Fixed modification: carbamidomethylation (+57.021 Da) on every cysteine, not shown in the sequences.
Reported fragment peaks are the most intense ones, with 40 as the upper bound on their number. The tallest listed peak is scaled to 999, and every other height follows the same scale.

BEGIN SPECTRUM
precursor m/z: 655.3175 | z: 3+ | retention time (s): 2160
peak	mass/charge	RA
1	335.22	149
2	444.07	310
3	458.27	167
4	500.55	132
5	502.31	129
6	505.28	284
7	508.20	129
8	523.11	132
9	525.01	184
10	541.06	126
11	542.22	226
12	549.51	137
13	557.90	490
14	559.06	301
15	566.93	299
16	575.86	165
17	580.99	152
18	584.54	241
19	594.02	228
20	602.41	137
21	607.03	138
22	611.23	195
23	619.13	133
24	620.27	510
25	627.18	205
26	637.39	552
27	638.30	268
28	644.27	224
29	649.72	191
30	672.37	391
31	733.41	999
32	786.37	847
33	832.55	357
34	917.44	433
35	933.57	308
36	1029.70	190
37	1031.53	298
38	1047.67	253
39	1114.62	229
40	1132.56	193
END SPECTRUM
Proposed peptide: DRDDGLNMNTVLDGITSK (99%)
PTMs: none; Formula: C79H134N24O32S; Precursor mass error: -0.5 ppm; Intensity explained: 62%; Cleavages seen: 10 of 17; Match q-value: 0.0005; Observed mass: 1962.931 Da; Residues whose order the peaks leave open: D1-D4, G5-L6, G14-I15, T16-K18
Annotation:
  733.41 y7
  786.37 b7
  620.27 y6
  557.90 b10-H2O++
  917.44 b8
  672.37 b6
  832.55 y8
  933.57 y9
  566.93 b10++
  1031.53 b9
  505.28 y5
  1047.67 y10
  542.22 b5-NH3
  1132.56 b10
  649.72 prec-H2O+++
  458.27 y9-H2O++
  580.99 y11-H2O++
  335.22 y3
  602.41 y6-H2O
  502.31 b4

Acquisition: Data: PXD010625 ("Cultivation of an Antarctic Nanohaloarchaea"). Recorded for this sample: run type: fraction series; organism: Candidatus Nanohaloarchaeum antarcticus with Halorubrum lacusprofundi (enrichment co-culture); material: cells (whole cell protein extract); extract: SDS-PAGE gel slice, in-gel trypsin digest; fraction: gel slice 175-315 kDa. Cleaved with trypsin. Data acquired on Orbitrap Fusion Lumos. Low-resolution MS/MS; allow 0.5 m/z on fragment masses.